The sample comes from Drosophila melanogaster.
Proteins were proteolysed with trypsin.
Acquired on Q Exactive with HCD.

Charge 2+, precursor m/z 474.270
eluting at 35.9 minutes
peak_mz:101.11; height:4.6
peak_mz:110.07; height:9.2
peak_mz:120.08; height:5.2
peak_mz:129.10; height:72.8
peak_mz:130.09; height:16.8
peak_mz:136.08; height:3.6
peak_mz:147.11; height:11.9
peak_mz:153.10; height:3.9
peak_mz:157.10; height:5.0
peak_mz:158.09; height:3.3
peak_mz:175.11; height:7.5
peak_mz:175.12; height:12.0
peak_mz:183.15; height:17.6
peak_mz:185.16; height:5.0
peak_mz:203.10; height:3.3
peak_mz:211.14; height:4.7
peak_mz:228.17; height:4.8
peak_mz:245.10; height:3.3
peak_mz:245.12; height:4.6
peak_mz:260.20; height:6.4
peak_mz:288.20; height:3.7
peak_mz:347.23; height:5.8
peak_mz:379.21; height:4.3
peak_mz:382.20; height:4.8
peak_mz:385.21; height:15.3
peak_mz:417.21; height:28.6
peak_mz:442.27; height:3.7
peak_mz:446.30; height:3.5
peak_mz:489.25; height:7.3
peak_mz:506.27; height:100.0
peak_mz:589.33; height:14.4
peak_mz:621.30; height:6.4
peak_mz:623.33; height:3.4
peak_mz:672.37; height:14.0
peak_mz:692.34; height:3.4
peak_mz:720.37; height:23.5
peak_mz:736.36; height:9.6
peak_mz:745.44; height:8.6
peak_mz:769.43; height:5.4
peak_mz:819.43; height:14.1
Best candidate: KVVDPFSR
Confidence: very strong, 99%
PTMs: none
Chemical formula: C43H70N12O12
Calculated mass: 946.5236 Da
Bond coverage: 5 of 7
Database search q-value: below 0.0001
Protein's organism: Drosophila melanogaster
Order taken from the database: P5-S7
Fragment ions:
101.11: a1
120.08: immonium F
158.09: y1-NH3
175.12: y1
211.14: b2-NH3
228.17: b2
245.12: y2-NH3
442.27: b4
489.25: y4-NH3
506.27: y4
621.30: y5
720.37: y6
819.43: y7